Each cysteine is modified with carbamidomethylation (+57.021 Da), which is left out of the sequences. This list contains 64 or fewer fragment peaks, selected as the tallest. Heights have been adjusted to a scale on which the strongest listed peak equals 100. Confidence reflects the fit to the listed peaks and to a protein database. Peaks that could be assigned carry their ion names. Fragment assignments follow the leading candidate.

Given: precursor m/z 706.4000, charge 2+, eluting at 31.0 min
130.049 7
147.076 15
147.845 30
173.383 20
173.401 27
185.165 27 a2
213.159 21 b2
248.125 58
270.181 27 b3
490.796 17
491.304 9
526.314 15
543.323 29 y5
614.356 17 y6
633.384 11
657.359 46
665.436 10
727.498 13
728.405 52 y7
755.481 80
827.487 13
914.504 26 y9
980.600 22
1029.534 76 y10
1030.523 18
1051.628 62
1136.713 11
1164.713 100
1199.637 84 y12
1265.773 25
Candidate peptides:
1) IVGIDSVNAPLSAR, probability 0.99
PTMs: none
Elemental formula: C61H106N18O20
Calculated mass: 1410.7831 Da
Precursor error: +1.7 ppm
Bonds covered: 7 of 13
Organism: Ferrimicrobium acidiphilum
Cleavage: one end was not made by the enzyme
Order not fixed by the main ion series: I1-V2, S6-V7, P10-R14

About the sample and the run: Material from Ferrimicrobium acidiphilum DSM 19497 was analysed. Recorded for this sample: run type: fraction series; strain: DSM 19497; material: cells; fraction: basic reverse phase fraction 11. Digested with trypsin. Recorded with HCD fragmentation (instrument: Orbitrap Fusion).